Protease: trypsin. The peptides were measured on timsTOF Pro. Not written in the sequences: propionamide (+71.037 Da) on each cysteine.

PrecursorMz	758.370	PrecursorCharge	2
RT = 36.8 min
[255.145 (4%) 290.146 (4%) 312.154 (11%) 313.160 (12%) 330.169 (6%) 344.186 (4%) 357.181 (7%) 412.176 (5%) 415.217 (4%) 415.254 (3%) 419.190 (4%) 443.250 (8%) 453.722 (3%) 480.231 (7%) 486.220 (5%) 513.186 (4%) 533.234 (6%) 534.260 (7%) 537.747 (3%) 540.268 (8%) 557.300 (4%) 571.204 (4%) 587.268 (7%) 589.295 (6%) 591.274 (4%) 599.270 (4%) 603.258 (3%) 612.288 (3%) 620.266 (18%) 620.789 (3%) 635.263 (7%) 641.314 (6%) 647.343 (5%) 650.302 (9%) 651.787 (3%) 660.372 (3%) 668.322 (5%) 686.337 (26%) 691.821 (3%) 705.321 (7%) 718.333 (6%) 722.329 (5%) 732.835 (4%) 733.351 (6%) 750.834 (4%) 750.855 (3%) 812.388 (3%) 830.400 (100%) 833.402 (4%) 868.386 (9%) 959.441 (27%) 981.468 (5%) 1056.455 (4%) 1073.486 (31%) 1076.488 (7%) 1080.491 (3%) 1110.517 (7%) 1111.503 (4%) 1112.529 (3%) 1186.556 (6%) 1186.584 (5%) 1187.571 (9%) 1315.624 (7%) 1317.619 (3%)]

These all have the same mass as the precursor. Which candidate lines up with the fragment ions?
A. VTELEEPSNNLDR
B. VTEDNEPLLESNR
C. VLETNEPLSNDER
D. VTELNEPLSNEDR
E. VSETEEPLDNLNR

Final answer: D, VTELNEPLSNEDR. Match counts for b and y ions: 6 for A, 3 for B, 11 for C, 15 for D and 0 for E.

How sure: 0.99
Peaks accounted for:
* 290.15 = y2
* 312.15 = b3-H2O
* 330.17 = b3
* 415.25 = a4
* 419.19 = y3
* 443.25 = b4
* 480.23 = y8²⁺
* 486.22 = ELNE internal
* 533.23 = y4
* 540.27 = b5-NH3
* 557.30 = b5
* 620.27 = y5
* 668.32 = b6-H2O
* 686.34 = b6
* 733.35 = y6
* 812.39 = y7-H2O
* 830.40 = y7
* 959.44 = y8
* 1056.46 = y9-NH3
* 1073.49 = y9
* 1186.56 = y10
* 1315.62 = y11